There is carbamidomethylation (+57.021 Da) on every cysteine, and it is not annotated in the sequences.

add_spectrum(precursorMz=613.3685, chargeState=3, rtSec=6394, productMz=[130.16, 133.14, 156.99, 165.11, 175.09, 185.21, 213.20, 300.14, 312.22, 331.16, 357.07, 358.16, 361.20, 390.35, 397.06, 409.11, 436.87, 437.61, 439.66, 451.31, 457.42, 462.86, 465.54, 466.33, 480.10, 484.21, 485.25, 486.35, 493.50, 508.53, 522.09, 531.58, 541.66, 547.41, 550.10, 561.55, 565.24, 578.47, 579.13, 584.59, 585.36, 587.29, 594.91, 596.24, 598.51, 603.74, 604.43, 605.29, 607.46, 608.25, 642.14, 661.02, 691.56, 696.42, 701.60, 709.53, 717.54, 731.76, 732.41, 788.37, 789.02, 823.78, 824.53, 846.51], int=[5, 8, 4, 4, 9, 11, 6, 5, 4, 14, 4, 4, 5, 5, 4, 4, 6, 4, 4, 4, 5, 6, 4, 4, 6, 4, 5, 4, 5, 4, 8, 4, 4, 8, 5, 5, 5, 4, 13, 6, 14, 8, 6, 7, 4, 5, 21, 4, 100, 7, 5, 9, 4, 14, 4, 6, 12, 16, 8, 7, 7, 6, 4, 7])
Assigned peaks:
175.09	y1
361.20	y2
547.41	y4
604.43	y5
717.54	y6
846.51	y7
213.20	b2
312.22	b3
709.53	b8
587.29	y5-NH3
691.56	b8-H2O
185.21	a2
607.46	p-H2O+++
605.29	y5 isotope
Rank 1: LVVIGAGVIGLELGSVWR 99%
Precursor mass error: +0.6 ppm | Share of listed intensity explained: 40% | Bond coverage: 9 of 17 | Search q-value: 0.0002 | Precursor neutral mass: 1837.084 Da | Residues whose order the peaks leave open: L1-V2, I4-V8, I9-L11, S15-V16

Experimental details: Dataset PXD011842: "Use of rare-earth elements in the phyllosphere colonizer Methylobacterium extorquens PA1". The biological material was derived from Methylorubrum extorquens PA1. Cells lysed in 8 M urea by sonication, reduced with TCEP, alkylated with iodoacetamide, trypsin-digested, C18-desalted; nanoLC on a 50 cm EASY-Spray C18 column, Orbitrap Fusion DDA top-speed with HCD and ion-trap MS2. Sample details: strain: PA1; material: bacterial cells; setting: in planta (Arabidopsis thaliana phyllosphere). Digestion of the proteins employed trypsin. Data were collected with HCD fragmentation on Orbitrap Fusion. Fragment tolerance: 0.5 m/z.